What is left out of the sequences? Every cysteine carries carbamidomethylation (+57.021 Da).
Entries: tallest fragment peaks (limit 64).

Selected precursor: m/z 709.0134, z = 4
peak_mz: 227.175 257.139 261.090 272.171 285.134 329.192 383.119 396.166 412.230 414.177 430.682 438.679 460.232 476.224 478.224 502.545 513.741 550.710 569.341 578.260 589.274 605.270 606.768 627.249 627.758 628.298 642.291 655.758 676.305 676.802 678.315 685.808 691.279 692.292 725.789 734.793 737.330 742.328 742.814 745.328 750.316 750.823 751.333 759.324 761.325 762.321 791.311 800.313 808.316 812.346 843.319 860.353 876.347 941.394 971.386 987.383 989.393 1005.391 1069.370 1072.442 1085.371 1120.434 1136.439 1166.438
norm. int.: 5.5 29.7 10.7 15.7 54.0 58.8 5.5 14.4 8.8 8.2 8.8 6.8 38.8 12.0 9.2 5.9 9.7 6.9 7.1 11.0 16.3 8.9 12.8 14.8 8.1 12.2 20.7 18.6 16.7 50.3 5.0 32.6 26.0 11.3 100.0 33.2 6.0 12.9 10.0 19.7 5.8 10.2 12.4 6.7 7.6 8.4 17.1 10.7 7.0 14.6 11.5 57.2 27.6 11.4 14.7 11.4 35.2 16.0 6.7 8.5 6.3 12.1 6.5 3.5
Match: HFES(ph)TGRASAEGASMM(ox)EDS(ph)SEMGPR
Est. probability: 0.45
Alternatives: HFESTGRAS(ph)AEGASMM(ox)EDS(ph)SEMGPR, probability 0.40; HFEST(ph)GRASAEGASMM(ox)EDS(ph)SEMGPR, probability 0.10
These differ only in where the modification sits.
Annotation for the first candidate: {"a2+": 257.139, "int. EM": 261.090, "y2+": 272.171, "b2+": 285.134, "y3+": 329.192, "b3-H2O+": 396.166, "b3+": 414.177, "y8-H3PO4++": 430.682, "y4+": 460.232, "b9-H3PO4++": 478.224, "b10-H3PO4++": 513.741, "b11-H3PO4++": 578.260, "y5+": 589.274, "b12-H3PO4++": 606.768, "b11++": 627.249, "b11++ 13C": 627.758, "b13-H3PO4++": 642.291, "b12++": 655.758, "y6+": 676.305, "b14-H3PO4++": 685.808, "b13++": 691.279, "b14-H2O++": 725.789, "b14++": 734.793, "y7-H3PO4+": 745.328, "b15-H3PO4++": 751.333, "b15-H2O++": 791.311, "b15++": 800.313, "y8-H3PO4+": 860.353, "y9-H3PO4+": 989.393, "y9-H2O+": 1069.370, "y10-H3PO4+": 1136.439}

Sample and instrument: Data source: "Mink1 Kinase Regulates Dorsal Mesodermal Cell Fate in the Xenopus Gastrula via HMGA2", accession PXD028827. Material from Xenopus tropicalis was analysed. Sample conditions: material: whole embryo lysate, soluble fraction; genotype: mink1 crispant; treatment: Cas9 with mink1 sgRNA injection; time: stage 12. The mass spectrometer used for acquisition was LTQ Orbitrap Elite.